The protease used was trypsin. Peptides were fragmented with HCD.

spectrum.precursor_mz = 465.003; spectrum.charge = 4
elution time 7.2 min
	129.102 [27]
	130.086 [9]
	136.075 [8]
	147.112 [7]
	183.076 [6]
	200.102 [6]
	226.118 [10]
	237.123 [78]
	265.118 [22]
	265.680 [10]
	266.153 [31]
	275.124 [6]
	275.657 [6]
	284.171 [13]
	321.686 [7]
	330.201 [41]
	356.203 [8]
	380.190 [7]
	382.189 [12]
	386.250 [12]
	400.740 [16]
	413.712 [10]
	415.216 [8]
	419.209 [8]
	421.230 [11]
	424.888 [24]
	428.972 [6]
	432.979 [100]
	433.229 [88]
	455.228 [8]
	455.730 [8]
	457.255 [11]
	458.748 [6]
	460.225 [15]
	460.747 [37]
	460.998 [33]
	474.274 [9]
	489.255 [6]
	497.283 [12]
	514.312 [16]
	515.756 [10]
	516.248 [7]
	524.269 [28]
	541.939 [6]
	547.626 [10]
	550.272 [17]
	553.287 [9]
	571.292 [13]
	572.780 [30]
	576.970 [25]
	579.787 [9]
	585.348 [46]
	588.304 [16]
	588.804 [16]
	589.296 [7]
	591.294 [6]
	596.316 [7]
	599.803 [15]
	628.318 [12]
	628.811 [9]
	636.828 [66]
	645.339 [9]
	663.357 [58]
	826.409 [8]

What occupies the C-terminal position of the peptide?
K, that is, lysine.

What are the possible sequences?
AQRTKPQMQEERRAK
Reliability: near certain
Not ruled out: none in contention

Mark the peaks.
- y1 +K, 147.11
- y4(2+) +RRA, 265.68
- y5(2+) +E, 330.20
- y7(2+) +QE, 458.75
- y8(2+) +M, 524.27
- y9(2+) +Q, 588.30
- y10(2+) +P, 636.83
- y10(3+), 424.89
- b2 +AQ, 200.10
- b3 +R, 356.20
- b4 +T, 457.26
- b5 +K, 585.35
- b10(2+), 599.80
- y1-H2O, 129.10
- y1-NH3, 130.09
- y5-NH3(2+), 321.69
- y8-NH3(2+), 515.76
- y9-NH3(2+), 579.79
- y10-NH3(2+), 628.32
- b2-NH3, 183.08
- b5-H2O(2+), 284.17
- b10-NH3(2+), 591.29
- parent-NH3(4+), 460.75
- internal-RTK, 386.25
- internal-QRTK, 514.31
- internal-EERR, 571.29
- parent-NH3(4+) M+1, 461.00
- y9(2+) M+1, 588.80

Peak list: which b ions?
b2, b3, b4, b5 and b10.

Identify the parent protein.
U5 small nuclear ribonucleoprotein 200 kDa helicase (SNRNP200, O75643), residues 56 to 70.

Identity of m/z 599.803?
For m/z 599.803, the assignment is b10(2+): the first 10 residues (AQRTKPQMQE), charge 2+.